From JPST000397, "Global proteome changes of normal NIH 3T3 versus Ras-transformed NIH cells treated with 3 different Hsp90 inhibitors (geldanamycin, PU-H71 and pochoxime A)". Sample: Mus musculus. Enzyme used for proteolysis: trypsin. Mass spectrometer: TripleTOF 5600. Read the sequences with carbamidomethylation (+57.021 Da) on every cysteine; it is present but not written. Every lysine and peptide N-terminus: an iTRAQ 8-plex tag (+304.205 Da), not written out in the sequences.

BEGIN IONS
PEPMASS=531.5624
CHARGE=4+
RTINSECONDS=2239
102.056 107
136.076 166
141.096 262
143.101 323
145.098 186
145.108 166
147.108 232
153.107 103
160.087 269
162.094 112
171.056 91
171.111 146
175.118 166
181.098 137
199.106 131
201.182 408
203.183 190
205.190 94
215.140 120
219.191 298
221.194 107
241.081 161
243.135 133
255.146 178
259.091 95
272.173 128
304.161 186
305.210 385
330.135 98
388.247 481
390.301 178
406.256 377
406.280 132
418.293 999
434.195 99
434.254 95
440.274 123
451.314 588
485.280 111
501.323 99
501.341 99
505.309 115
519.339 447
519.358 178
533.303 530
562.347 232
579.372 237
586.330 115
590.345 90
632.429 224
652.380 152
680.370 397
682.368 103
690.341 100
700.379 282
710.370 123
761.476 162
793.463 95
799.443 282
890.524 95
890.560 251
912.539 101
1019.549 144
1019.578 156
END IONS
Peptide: TILEEEITPTIQK
Estimated confidence: high
Other candidates: nothing close
PTMs: only the fixed ones
Precursor error: -6.7 ppm
Bond coverage: 9 of 12
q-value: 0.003
Organism: Mus musculus
Residues whose order the peaks leave open: I7-T8, P9-I11
What each peak is: 451.314 is y1, 579.372 is y2, 890.560 is y5, 406.256 is b1, 519.339 is b2, 632.429 is b3, 761.476 is b4, 890.524 is b5, 1019.549 is b6, 562.347 is y2-NH3, 388.247 is y4-H2O++, 501.341 is b2-H2O, 102.056 is imm E, 305.210 is intact tag